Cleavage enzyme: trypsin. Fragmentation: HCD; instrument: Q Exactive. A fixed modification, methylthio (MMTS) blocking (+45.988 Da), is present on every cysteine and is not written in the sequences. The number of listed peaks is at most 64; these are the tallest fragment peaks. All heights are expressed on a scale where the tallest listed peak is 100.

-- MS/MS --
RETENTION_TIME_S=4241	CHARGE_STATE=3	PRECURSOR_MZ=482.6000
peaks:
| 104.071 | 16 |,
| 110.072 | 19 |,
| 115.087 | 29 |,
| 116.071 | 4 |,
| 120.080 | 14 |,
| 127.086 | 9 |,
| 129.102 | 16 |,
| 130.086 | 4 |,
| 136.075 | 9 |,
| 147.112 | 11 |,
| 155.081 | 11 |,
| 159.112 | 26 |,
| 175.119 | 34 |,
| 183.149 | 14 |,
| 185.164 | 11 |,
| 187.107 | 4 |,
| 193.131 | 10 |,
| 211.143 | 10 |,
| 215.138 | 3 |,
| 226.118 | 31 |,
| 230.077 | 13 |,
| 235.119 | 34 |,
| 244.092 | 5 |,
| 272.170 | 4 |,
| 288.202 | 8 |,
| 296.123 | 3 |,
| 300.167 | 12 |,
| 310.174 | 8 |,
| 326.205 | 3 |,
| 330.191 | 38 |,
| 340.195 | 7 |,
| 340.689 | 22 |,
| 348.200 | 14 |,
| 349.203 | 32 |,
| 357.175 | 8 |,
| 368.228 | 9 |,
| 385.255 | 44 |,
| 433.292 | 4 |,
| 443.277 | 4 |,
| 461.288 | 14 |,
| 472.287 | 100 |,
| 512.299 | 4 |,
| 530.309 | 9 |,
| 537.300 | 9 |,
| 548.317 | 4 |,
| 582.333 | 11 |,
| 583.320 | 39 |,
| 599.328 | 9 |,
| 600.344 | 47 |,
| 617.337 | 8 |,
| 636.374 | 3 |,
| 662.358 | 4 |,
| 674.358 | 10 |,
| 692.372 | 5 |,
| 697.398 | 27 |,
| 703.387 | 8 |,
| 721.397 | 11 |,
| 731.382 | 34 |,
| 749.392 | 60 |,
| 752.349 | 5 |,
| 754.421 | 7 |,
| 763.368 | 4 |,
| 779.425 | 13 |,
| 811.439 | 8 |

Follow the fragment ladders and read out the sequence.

From precursor m/z 482.6000 and charge 3+, the neutral mass comes to 1444.778 Da.

y ions in order from the C-terminus, measured from water plus a proton (19.018):
y1 175.119: +156.101 = R
y2 288.202: +113.083 = L/I
y3 385.255: +97.053 = P
y4 472.287: +87.032 = S
y5 600.344: +128.057 = Q
y6 697.398: +97.054 = P
y7 754.421: +57.023 = G
y8 811.439: +57.018 = G
From the final y ion to the whole peptide (MH+): 634.35 = an unresolved gap

b series, N-terminal residue first, counted from a proton (1.007):
b2 235.119: +234.112 = a mass that would fit A + Y, or F + S, or H + P
b3 348.200: +113.081 = L/I
b4 461.288: +113.088 = L/I
b5 548.317: +87.029 = S
b7 692.372: +144.055 = a mass that would fit G + S
b8 749.392: +57.020 = G

b 548.317 plus y 811.439 differs from the neutral mass plus two protons by 87.04 = S

Together the steps give [234.112]LLSSGGPQSPLR, with each open stretch written as its mass. Mass does not tell L from I, so L stands for either.

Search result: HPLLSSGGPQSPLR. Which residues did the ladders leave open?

234.112 = HP (calculated 234.112)
Calculated mass 1444.779 Da; observed 1444.778 Da.

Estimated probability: 99%
Peak identities: 110.07 Imm-H, 127.09 int GP-CO, 155.08 int GP, 175.12 y1, 183.15 int PL-CO, 193.13 y3++, 211.14 int PL, 226.12 int PQ, 235.12 b2, 288.20 y2, 330.19 b3-H2O, 340.20 y6-H2O++, 340.69 y6-NH3++, 348.20 b3, 349.20 y6++, 368.23 y3-NH3, 385.26 y3, 433.29 a4, 443.28 b4-H2O, 461.29 b4, 472.29 y4, 530.31 b5-H2O, 548.32 b5, 582.33 y5-H2O, 583.32 y5-NH3, 600.34 y5, 617.34 b6-H2O, 674.36 b7-H2O, 692.37 b7, 697.40 y6, 721.40 a8, 731.38 b8-H2O, 749.39 b8, 754.42 y7, 811.44 y8